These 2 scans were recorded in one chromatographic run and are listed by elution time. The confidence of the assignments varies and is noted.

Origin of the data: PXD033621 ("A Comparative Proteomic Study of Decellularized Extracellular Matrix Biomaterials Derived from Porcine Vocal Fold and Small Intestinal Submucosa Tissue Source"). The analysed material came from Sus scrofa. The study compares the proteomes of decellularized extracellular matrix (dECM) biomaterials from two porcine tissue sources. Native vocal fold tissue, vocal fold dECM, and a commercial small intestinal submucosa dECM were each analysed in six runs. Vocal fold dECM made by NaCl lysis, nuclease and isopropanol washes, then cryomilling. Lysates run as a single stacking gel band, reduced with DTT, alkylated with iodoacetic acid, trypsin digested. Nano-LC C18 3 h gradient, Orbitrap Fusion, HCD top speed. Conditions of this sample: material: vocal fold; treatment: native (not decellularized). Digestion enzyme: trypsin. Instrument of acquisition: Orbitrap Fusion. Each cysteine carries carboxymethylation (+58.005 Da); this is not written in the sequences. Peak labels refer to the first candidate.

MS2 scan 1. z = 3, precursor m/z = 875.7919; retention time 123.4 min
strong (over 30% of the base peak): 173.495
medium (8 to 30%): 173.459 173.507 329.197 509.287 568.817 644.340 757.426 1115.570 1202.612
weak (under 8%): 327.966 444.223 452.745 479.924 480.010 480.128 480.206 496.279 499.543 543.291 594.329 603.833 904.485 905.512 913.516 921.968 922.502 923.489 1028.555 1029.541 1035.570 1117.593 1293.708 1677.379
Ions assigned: no assignments
Shortlist: unidentified

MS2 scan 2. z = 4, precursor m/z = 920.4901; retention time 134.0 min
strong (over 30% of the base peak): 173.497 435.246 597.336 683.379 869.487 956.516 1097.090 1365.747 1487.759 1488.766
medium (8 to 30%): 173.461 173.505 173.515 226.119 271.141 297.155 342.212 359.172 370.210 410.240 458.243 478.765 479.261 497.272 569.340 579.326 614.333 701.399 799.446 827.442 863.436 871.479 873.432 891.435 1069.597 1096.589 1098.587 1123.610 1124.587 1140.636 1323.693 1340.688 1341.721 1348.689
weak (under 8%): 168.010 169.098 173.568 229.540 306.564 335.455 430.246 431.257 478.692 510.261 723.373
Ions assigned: no assignments
Shortlist: unknown